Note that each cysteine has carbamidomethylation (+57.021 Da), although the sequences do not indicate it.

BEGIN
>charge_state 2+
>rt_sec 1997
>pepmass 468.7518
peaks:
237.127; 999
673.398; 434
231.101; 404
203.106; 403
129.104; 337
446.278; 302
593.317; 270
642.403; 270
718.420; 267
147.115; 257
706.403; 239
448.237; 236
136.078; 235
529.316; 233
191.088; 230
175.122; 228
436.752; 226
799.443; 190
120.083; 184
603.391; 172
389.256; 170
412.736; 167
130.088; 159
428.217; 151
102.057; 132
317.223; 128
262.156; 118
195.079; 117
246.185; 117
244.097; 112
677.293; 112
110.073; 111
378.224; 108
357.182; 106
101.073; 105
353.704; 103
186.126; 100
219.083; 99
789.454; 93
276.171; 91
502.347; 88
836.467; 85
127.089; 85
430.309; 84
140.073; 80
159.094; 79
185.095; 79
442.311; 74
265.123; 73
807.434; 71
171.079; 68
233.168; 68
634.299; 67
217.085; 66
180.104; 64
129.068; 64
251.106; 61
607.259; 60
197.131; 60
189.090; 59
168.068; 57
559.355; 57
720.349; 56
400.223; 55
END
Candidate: TEIM[Oxidation]SALR [0.85]; alternatively M[Oxidation]ADTLITR [0.10]
Different peptides fit this precursor.
Molecular formula: C38H69N11O14S
Monoisotopic mass: 935.4746 Da
Mass error: +15.4 ppm
Matched intensity: 28%
Bond coverage: 4 of 7
From protein: 2,3,4,5-tetrahydropyridine-2,6-dicarboxylate N-acetyltransferase (dapD, A0A1D2KYQ9)
Position in protein: 227-234
Taxon: Brochothrix thermosphacta
Order taken from the database: T1-E2, S5-L7
Fragment ions, assuming the first:
* 102.057 = immonium E
* 175.122 = y1
* 203.106 = a2
* 231.101 = b2
* 353.704 = y6^2+
* 436.752 = p-64^2+
* 446.278 = y4
* 529.316 = y5-64
* 593.317 = y5
* 642.403 = y6-64
* 706.403 = y6
Looks chimeric with: TYNEIAVK, 2+, precursor 469.26. Ions: y1 147.115, y2 246.185, b2 265.123, y3 317.223, y4 430.309, y5 559.355, y6 673.398, y7 836.467

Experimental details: Experimental condition: material: bacterial cells; medium: meat simulation medium; time: exponential growth phase. enzyme=trypsin. The spectra come from Q Exactive HF-X, and fragmentation was by HCD.